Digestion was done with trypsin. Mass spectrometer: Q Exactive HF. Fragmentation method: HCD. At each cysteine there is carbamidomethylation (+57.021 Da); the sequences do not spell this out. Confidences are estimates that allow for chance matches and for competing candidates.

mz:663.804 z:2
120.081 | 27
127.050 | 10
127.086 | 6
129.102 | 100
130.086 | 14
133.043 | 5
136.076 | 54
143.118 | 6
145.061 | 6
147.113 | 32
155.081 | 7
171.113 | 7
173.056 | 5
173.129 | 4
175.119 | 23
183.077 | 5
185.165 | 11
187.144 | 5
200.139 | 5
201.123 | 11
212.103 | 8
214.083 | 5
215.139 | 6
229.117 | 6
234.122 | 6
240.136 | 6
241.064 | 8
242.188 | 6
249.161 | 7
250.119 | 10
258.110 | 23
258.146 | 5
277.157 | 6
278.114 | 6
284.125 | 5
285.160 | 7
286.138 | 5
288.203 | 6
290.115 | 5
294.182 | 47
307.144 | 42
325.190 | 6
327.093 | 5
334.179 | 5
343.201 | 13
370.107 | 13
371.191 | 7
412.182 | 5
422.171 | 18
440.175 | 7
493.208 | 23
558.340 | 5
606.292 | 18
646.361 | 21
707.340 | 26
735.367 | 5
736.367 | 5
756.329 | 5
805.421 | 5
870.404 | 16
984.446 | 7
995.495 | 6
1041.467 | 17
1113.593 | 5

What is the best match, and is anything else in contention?
GDLGNYTLADCK
Confidence in the match: confident, 99%
Alternative assignments: nothing close

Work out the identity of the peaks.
{"y1-H2O": 129.102, "imm. Y": 136.076, "y2": 307.144, "y1": 147.113, "y6": 707.340, "y4": 493.208, "y5": 606.292, "y3": 422.171, "y9": 1041.467, "y7": 870.404, "y1-NH3": 130.086, "y8": 984.446, "b5-NH3": 440.175, "a2": 145.061, "b3": 286.138, "b2": 173.056, "y2-NH3": 290.115, "a3": 258.146, "imm. C(cam)": 133.043}

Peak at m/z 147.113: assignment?
The ion y1 gives the peak at m/z 147.113; it corresponds to the last residue (K), charge 1+.